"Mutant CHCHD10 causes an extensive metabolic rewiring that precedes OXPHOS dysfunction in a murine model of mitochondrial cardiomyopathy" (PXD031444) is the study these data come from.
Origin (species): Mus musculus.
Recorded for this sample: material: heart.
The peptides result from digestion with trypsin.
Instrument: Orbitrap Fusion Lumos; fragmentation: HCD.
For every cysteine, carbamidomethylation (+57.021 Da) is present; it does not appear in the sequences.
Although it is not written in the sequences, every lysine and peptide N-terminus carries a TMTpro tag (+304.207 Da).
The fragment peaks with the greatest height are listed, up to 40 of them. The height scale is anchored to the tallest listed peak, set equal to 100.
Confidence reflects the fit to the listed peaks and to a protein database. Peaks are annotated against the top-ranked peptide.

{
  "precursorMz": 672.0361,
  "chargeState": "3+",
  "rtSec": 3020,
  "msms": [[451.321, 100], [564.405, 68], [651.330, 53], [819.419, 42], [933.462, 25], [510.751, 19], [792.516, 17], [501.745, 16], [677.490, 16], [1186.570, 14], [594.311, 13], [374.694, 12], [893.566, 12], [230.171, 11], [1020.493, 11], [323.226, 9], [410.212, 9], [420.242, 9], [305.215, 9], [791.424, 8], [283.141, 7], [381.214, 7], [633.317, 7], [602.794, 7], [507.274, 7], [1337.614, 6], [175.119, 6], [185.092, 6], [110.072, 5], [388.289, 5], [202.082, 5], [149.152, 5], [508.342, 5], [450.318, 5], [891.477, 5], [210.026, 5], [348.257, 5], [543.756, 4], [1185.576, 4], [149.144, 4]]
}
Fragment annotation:
  451.321 y1
  564.405 y2
  651.330 b4
  819.419 b6
  933.462 b7
  792.516 y4
  677.490 y3
  594.311 b3
  893.566 y5
  1020.493 b8
  420.242 b1
  305.215 whole tag
  791.424 a6
  283.141 int. PAN
  633.317 b4-H2O
  507.274 b2
  1337.614 b11
  202.082 int. NS
Best match: DSSGPANSTTDLLK (99%)
Modified residues: only the fixed ones
Calculated monoisotopic mass: 2013.0875 Da
Error: -0.5 ppm
Matched intensity: 71%
Bond coverage: 12 of 13
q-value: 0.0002
Protein's organism: Mus musculus
Measured neutral mass: 2013.086 Da